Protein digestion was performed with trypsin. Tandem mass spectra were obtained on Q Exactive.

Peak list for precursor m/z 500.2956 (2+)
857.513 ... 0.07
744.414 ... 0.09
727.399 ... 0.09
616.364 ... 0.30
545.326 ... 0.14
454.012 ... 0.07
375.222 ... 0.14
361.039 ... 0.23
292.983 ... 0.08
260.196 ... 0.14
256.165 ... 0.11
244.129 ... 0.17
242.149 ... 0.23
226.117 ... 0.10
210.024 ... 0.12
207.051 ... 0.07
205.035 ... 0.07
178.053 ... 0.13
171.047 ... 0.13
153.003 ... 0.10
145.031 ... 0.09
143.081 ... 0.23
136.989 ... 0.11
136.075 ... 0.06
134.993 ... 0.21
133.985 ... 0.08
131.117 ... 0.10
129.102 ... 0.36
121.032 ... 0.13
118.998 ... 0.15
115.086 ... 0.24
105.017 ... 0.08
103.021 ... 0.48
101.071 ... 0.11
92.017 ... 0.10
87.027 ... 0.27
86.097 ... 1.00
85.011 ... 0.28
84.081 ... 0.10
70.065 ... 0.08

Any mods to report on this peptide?
Nope.

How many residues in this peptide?
Its length is 10 residues.

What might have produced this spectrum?
AALQAGIDKL [99%]

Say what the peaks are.
86.097: imm(L/I), 616.364: y6, 115.086: a2, 242.149: internal AGI, 143.081: b2, 375.222: y3, 260.196: y2, 545.326: y5, 101.071: imm(Q), 256.165: b3, 84.081: imm(K-NH3), 727.399: y7-NH3, 857.513: y8

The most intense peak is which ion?
The peak at m/z 86.097 is assigned to imm(L/I), which represents the immonium ion of leucine or isoleucine.

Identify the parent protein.
Chaperonin 60 subunit alpha 1, chloroplastic (CPN60A1, P21238), residues 59 to 68 (other genes whose proteins hold it: 1).

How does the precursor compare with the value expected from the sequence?
The mass error is +0.6 ppm, as the calculated m/z is 500.2953.

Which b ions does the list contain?
b2 and b3.